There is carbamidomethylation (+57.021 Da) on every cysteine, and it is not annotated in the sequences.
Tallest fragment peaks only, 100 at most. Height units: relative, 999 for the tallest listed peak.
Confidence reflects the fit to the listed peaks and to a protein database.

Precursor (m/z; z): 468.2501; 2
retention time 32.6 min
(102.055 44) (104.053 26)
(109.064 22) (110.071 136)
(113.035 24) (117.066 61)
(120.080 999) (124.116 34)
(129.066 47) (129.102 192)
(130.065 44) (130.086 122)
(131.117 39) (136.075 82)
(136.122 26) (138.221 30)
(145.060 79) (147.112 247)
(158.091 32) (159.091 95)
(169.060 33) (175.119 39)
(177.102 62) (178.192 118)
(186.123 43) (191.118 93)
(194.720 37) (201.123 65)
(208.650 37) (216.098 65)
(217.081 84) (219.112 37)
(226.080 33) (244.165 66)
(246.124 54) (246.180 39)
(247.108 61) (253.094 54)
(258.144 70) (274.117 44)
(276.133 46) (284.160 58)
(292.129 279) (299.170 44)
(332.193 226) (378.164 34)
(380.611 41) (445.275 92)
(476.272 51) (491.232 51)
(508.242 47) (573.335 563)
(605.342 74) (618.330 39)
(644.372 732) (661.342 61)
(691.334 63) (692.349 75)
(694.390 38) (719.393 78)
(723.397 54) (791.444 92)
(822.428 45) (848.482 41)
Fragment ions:
120.080 immonium F
644.372 y7
573.335 y6
292.129 b3
147.112 y1
332.193 y3
129.102 y1-18
130.086 y1-17
191.118 int FA-28
791.444 y8
445.275 y4
145.060 b2
258.144 y2-17
117.066 a2
491.232 b6
129.066 int AG
276.133 int GFA
274.117 b3-18
299.170 int IGQ
219.112 int FA
Candidate: SGFAGAIGQK
Confidence in the match: 0.99
Share of listed intensity explained: 64%; Bond coverage: 6 of 9; Taxon: Homo sapiens; Peptide ends: one end was not made by the enzyme; Stretches of unproven order: S1-G2, G5-A6, G8-Q9

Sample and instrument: organism=Homo sapiens. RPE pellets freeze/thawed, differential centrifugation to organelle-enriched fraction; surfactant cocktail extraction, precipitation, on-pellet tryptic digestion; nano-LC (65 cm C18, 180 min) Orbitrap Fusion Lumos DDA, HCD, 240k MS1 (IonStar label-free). Experimental condition: material: retinal pigment epithelium, organelle-enriched fraction; clinical group: early AMD (Minnesota Grading System stage 2). Proteins were digested with trypsin. The instrument in this experiment was Orbitrap Fusion Lumos.